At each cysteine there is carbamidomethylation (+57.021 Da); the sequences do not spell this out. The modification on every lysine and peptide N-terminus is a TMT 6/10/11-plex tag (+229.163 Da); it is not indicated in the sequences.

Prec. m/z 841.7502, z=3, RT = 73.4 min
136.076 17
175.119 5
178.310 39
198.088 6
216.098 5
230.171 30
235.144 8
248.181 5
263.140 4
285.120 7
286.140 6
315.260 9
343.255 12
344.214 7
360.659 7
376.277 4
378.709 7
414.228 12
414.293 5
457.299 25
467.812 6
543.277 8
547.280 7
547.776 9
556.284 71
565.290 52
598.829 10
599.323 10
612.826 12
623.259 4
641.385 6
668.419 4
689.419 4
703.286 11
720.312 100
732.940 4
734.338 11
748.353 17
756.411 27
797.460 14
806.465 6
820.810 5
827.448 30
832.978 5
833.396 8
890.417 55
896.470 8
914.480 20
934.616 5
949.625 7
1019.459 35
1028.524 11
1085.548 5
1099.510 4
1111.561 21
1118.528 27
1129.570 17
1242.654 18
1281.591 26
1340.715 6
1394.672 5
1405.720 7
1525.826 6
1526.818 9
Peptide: NLPSDASNTLYVEGLPSNCSR
How sure: 99%
Formula: C103[13C]4H172N29[15N]O38S; Calculated monoisotopic mass: 2522.2274 Da; Error: +0.5 ppm; Bonds covered: 16 of 20; Order not shown by the fragments: P3-S4, S17-S20
Matched peaks: {"y6": 720.312, "y8": 890.417, "y9": 1019.459, "b6": 827.448, "intact tag": 230.171, "b5": 756.411, "y10": 1118.528, "y11": 1281.591, "b2": 457.299, "b9-18": 1111.561, "b7": 914.480, "b10": 1242.654, "imm Y": 136.076, "b9": 1129.570, "b8": 1028.524, "y6-17": 703.286, "y7": 833.396, "b7-18": 896.470, "int. YV-28": 235.144, "y6^2": 360.659, "b1": 344.214, "b11": 1405.720, "int. NT-18": 198.088, "b4": 641.385, "int. VEG": 286.140, "y1": 175.119, "y12": 1394.672, "int. NT": 216.098, "y5": 623.259, "int. YV": 263.140}

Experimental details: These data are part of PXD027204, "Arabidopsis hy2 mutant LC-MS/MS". Sample from Arabidopsis thaliana. enzyme=trypsin. Precursors were fragmented using HCD; instrument: Orbitrap Fusion Lumos.